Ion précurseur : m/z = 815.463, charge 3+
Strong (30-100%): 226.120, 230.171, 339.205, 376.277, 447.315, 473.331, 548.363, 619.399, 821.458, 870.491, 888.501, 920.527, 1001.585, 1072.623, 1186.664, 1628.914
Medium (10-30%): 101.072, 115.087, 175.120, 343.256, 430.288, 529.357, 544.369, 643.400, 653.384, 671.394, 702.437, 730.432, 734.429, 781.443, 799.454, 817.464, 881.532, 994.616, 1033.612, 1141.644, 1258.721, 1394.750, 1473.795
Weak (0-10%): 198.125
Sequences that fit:
  (+229.16)-ISVNSSAIANPQLVSDATAK(+229.16) 0.99
Elemental formula: C100[13C]8H184N26[15N]2O35
Calculated mass: 2443.3688 Da
Matched intensity: 77%
Precursor neutral mass: 2443.367 Da
Annotated peaks: 376.277 = y1; 447.315 = y2; 548.363 = y3; 619.399 = y4; 734.429 = y5; 821.458 = y6; 920.527 = y7; 1033.612 = y8; 1258.721 = y10; 343.256 = b1; 430.288 = b2; 529.357 = b3; 643.400 = b4; 730.432 = b5; 817.464 = b6; 888.501 = b7; 1001.585 = b8; 1072.623 = b9; 1186.664 = b10; 799.454 = b6-H2O; 870.491 = b7-H2O; 1394.750 = b12-NH3; 702.437 = a5; 198.125 = internal-PQ-CO; 226.120 = internal-PQ; 339.205 = internal-PQL; 101.072 = imm. Q; 230.171 = cleaved tag

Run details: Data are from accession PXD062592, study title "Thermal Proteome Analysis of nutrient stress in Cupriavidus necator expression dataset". The origin of the sample is Cupriavidus necator H16. Sample details: strain: H16; material: cells. Enzyme: trypsin. The mass spectrometer was Q Exactive. These are deconvoluted peaks, so an ion of higher charge, the precursor included, can appear at its 1+ m/z.